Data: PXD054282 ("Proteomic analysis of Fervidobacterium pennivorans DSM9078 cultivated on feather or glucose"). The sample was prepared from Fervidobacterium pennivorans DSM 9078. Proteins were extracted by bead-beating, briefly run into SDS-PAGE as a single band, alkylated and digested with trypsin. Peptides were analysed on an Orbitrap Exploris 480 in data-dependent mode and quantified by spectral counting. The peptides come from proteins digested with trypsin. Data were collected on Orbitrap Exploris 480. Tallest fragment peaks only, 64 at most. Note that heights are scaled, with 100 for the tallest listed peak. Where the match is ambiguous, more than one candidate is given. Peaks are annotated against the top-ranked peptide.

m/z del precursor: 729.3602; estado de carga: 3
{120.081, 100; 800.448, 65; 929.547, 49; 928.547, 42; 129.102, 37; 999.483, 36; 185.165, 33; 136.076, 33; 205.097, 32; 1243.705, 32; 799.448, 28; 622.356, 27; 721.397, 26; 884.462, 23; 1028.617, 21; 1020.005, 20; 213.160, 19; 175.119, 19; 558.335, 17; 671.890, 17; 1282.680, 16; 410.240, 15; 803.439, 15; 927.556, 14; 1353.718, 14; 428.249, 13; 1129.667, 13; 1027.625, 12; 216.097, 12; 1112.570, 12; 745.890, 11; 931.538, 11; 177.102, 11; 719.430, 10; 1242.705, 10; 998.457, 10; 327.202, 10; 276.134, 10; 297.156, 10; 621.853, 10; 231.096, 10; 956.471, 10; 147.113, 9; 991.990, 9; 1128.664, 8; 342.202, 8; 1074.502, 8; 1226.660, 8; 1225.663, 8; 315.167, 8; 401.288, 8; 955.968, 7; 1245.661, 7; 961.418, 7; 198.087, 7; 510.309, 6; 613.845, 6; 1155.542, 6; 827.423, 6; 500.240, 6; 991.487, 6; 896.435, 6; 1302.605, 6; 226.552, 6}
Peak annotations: 120.081 immonium F, 129.102 y1-H2O, 136.076 immonium Y, 147.113 y1, 177.102 a2, 205.097 b2, 276.134 b3, 327.202 y3-H2O, 342.202 int LLD, 558.335 y5, 721.397 y6, 745.890 y13^2+, 827.423 y14^2+, 884.462 y7, 955.968 y16^2+, 956.471 y16^2+ isotope, 961.418 b9, 991.487 y17^2+, 991.990 y17^2+ isotope, 999.483 y8, 1020.005 y18^2+, 1074.502 b10, 1112.570 y9, 1225.663 y10, 1226.660 y10 isotope, 1282.680 y11, 1302.605 b12, 1353.718 y12
Likeliest peptide: FGAEQYHAGLLDYYGRPTK
Assignment confidence: confident
Mods: none
Chemical formula: C101H144N26O29
Calculated monoisotopic mass: 2185.0593 Da
Intensity explained: 46%
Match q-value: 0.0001
Protein match: Beta-galactosidase (Ferpe_0848, H9UBS1)
Residues the ladder does not order: E4-Q5, G15-T18